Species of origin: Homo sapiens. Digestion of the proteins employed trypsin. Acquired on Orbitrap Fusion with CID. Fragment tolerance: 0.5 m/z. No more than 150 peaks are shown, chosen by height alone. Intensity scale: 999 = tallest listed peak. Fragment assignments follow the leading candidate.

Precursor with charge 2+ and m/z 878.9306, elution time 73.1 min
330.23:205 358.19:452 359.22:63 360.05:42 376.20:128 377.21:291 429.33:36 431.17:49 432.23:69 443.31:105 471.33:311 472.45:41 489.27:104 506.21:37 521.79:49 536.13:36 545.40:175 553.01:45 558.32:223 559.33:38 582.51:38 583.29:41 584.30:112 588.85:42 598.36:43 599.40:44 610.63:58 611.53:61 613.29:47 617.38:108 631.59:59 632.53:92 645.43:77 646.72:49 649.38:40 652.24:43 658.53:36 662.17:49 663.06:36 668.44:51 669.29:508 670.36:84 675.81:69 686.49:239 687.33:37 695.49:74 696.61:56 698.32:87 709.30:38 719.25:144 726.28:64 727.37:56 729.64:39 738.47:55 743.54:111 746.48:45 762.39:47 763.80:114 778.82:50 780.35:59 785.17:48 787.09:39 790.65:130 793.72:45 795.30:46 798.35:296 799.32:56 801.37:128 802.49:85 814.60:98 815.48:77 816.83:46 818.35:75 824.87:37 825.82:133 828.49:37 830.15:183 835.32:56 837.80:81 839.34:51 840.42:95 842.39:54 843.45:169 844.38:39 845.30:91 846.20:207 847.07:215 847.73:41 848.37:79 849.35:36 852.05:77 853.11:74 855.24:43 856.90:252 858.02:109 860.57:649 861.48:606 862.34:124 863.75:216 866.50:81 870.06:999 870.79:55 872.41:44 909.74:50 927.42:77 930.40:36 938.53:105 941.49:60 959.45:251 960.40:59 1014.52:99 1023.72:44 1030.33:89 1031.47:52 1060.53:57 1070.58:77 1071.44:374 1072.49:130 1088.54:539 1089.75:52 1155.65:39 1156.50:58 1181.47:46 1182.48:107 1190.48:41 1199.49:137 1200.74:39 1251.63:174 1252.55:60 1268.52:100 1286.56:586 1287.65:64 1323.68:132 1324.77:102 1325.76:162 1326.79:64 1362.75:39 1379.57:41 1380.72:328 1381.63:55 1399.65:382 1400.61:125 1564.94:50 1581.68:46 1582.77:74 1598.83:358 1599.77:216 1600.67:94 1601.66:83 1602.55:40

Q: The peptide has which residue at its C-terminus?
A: R, that is, arginine.

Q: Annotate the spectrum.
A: 377.21 is y3 +TTR | 506.21 is y4 +E | 669.29 is y5 +Y | 798.35 is y6 +E | 927.42 is y7 +E | 1014.52 is y8 +S | 1071.44 is y9 +G | 1199.49 is y10 +Q | 1286.56 is y11 +S | 1399.65 is y12 +L | 358.19 is b1 +[+229.1629]-Q | 471.33 is b2 +L | 558.32 is b3 +S | 686.49 is b4 +Q | 743.54 is b5 +G | 959.45 is b7 +SE | 1088.54 is b8 +E | 1251.63 is b9 +Y | 1380.72 is b10 +E | 1582.77 is b12 +TT | 489.27 is y4-NH3 | 652.24 is y5-NH3 | 780.35 is y6-H2O | 1181.47 is y10-H2O | 1182.48 is y10-NH3 | 1268.52 is y11-H2O | 668.44 is b4-H2O | 941.49 is b7-H2O | 1070.58 is b8-H2O | 330.23 is a1 | 443.31 is a2 | 1060.53 is a8 | 870.06 is parent-H2O^2+ | 472.45 is b2 iso1 | 559.33 is b3 iso1 | 670.36 is y5 iso1 | 687.33 is b4 iso1 | 799.32 is y6 iso1 | 960.40 is b7 iso1 | 1072.49 is y9 iso1 | 1252.55 is b9 iso1 | 1287.65 is y11 iso1 | 1400.61 is y12 iso1

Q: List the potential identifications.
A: [+229.1629]-QLSQGSEEYETTR 0.99

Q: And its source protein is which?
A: RNA polymerase II elongation factor ELL (ELL, P55199), residues 559 to 571.

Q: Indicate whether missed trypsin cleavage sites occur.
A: No missed cleavages.

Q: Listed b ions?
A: b1, b2, b3, b4, b5, b7, b8, b9, b10 and b12.